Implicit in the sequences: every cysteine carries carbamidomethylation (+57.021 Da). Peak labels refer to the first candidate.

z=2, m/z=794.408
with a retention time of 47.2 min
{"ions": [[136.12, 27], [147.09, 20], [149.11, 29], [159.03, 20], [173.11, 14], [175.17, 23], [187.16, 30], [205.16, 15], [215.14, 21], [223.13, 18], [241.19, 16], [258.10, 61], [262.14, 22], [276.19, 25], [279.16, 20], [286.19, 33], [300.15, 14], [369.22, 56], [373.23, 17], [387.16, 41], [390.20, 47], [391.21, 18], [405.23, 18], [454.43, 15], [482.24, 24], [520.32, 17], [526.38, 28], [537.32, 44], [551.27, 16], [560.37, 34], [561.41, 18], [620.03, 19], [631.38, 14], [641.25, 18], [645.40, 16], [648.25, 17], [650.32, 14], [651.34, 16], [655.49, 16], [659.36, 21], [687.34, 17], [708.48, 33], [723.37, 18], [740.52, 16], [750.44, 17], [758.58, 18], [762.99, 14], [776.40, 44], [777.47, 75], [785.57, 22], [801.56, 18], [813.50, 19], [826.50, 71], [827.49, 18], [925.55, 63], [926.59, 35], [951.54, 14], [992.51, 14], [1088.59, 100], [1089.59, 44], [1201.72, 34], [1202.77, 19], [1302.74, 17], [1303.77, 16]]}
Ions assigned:
* 147.09 = y(1)
* 276.19 = y(2)
* 526.38 = y(4)
* 655.49 = y(5)
* 826.50 = y(7)
* 925.55 = y(8)
* 1088.59 = y(9)
* 1201.72 = y(10)
* 1302.74 = y(11)
* 708.48 = y(12)++
* 173.11 = b(2)
* 286.19 = b(3)
* 387.16 = b(4)
* 369.22 = b(4)-H2O
* 482.24 = b(5)-H2O
* 645.40 = b(6)-H2O
* 801.56 = b(8)-H2O
* 258.10 = a(3)
* 785.57 = precursor-H2O++
* 136.12 = immonium Y
* 827.49 = y(7) isotope
* 926.59 = y(8) isotope
* 1089.59 = y(9) isotope
* 1202.77 = y(10) isotope
* 1303.77 = y(11) isotope
Interpretation: DGLTLYVGNEHLEK (firm)
Calculated mass: 1586.7940 Da | Share of listed intensity explained: 50% | Backbone bonds with an ion: 10 of 13 | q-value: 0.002 | Protein match: Uncharacterized protein (Tb07.28B13.610, Q57WG1) | Location: 342-355 | Precursor neutral mass: 1586.801 Da | Order not shown by the fragments: D1-G2, G8-N9, H11-L12

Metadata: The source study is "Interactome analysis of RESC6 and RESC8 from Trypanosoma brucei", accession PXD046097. The sample was sourced from Trypanosoma brucei. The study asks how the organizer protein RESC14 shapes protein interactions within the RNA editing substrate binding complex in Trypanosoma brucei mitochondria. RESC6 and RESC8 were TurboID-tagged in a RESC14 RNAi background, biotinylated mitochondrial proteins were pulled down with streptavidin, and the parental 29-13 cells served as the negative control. Experimental condition: strain: procyclic form 29-13; material: mitochondrial extract; extract: streptavidin pulldown of biotinylated proteins; genotype: RESC6-TurboID, RESC14 RNAi. Protease: trypsin. Setup: Orbitrap Fusion Lumos, HCD. MS2 resolution: low (0.5 m/z tolerance).